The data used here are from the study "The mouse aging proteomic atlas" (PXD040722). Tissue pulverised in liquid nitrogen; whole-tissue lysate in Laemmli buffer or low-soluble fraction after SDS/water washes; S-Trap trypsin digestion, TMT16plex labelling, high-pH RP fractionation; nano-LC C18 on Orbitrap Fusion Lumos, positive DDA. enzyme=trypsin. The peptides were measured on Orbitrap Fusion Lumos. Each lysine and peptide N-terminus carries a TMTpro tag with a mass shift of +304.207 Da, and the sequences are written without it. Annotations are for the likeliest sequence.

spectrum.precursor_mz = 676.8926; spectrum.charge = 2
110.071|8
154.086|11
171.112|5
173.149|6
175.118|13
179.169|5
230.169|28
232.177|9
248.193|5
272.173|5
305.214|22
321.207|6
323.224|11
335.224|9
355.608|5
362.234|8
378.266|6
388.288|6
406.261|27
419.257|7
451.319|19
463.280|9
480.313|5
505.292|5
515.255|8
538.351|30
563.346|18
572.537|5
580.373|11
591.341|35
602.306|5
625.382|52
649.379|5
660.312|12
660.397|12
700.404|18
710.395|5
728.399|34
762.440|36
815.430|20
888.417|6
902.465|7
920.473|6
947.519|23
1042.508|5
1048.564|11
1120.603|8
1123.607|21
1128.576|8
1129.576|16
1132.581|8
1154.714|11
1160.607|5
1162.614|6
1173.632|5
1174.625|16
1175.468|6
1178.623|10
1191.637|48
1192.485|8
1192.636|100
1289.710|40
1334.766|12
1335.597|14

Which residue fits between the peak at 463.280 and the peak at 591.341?
It works out to 128.061, which fits glutamine (Q) (residue mass 128.059).

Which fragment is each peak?
  110.071 Imm-H
  305.214 cleaved tag
  378.266 a1
  406.261 b1
  451.319 y1
  463.280 b2
  538.351 y2
  563.346 a3
  591.341 b3
  625.382 y3
  700.404 a4
  710.395 b4-H2O
  728.399 b4
  762.440 y4
  815.430 b5
  902.465 b6
  947.519 y6

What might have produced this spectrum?
TGQHSSK
Match confidence: 0.99
Lower-ranked matches: n/a

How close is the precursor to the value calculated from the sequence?
Theory gives m/z 676.8925; the error is then +0.1 ppm.

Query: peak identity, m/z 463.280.
The m/z 463.280 peak is b2, meaning the first 2 residues (TG), charge 1+.